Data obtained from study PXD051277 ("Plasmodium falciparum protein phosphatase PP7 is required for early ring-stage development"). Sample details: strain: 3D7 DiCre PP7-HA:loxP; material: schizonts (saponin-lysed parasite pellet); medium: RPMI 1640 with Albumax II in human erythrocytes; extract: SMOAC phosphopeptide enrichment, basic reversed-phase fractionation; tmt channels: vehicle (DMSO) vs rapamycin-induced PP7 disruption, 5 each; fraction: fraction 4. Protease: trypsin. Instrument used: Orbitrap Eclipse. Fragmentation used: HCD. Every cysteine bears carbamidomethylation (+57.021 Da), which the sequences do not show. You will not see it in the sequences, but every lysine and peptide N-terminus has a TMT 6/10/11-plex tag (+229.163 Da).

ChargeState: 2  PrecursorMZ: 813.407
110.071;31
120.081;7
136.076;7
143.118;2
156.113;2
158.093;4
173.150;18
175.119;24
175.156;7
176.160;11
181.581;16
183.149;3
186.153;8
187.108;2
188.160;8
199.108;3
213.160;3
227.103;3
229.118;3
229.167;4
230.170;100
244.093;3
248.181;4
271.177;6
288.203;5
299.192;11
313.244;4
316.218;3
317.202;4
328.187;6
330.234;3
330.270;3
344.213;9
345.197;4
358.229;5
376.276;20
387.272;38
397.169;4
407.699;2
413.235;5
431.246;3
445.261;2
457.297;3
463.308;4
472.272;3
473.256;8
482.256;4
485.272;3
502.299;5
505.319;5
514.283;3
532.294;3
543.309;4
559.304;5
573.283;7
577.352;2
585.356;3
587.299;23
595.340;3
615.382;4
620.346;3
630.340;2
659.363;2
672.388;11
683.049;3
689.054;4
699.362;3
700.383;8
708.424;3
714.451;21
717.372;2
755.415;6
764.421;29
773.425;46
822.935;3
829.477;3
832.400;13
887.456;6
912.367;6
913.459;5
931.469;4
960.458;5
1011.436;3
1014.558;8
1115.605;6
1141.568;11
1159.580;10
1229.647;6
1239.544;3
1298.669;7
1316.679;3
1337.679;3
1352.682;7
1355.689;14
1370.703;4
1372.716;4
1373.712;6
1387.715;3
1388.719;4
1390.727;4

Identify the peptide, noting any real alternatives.
* S[Phospho]NTGQDVIDVLR (confidence 98%)

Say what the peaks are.
175.119 is y1 +R; 288.203 is y2 +L; 387.272 is y3 +V; 502.299 is y4 +D; 615.382 is y5 +I; 714.451 is y6 +V; 829.477 is y7 +D; 1014.558 is y9 +GQ; 1115.605 is y10 +T; 1229.647 is y11 +N; 397.169 is b1 +S[Phospho]; 912.367 is b6; 1011.436 is b7 +V; 1239.544 is b9 +ID; 158.093 is y1-NH3; 271.177 is y2-NH3; 485.272 is y4-NH3; 413.235 is b2-H3PO4; 514.283 is b3-H3PO4; 699.362 is b5-H3PO4; 913.459 is b7-H3PO4; 1141.568 is b9-H3PO4; 764.421 is parent-H3PO4^2; 328.187 is internal DVI; 230.170 is tag ion

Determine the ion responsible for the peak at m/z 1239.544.
You are looking at b9 at m/z 1239.544, which corresponds to the first 9 residues (SNTGQDVID), charge 1+.

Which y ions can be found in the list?
y1, y2, y3, y4, y5, y6, y7, y9, y10 and y11.

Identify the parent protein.
ATPase AAA-type core domain-containing protein (PF3D7_1462900, Q8IKK6), residues 115 to 126.